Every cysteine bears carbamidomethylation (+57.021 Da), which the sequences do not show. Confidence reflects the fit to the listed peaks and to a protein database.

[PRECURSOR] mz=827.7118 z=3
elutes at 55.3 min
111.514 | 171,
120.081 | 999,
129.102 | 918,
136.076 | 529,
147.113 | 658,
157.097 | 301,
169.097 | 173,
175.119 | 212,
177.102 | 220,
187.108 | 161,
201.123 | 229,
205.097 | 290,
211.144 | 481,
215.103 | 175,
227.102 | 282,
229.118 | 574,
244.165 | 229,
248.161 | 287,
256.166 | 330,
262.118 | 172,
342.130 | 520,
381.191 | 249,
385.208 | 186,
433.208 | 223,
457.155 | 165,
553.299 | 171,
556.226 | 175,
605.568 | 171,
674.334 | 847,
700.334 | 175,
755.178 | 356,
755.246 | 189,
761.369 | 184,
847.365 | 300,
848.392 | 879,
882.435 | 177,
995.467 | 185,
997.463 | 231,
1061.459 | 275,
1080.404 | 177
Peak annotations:
imm F 120.081
a2 129.102
imm Y 136.076
y1 147.113
b2 157.097
y2 248.161
b3 256.166
int DPE 342.130
b4 385.208
int FGLD 433.208
int DPED 457.155
y5 553.299
int PEDVD 556.226
y6 700.334
y7 847.365
y8-CH4SO 882.435
y9-CH4SO 997.463
y9 1061.459
Proposed peptide: GVVEYFGLDPEDVDVM(+15.99)M(+15.99)GTFTK [90%]
PTMs: oxidation on M16 and oxidation on M17
Explained intensity: 50%
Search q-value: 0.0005
Protein match: Serine palmitoyltransferase 2 (SPTLC2, O15270)
Residues: 358-379
Species: Homo sapiens
Neutral mass: 2480.114 Da

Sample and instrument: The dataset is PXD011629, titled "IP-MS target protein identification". Digestion protease: trypsin. Method used for fragmentation: HCD.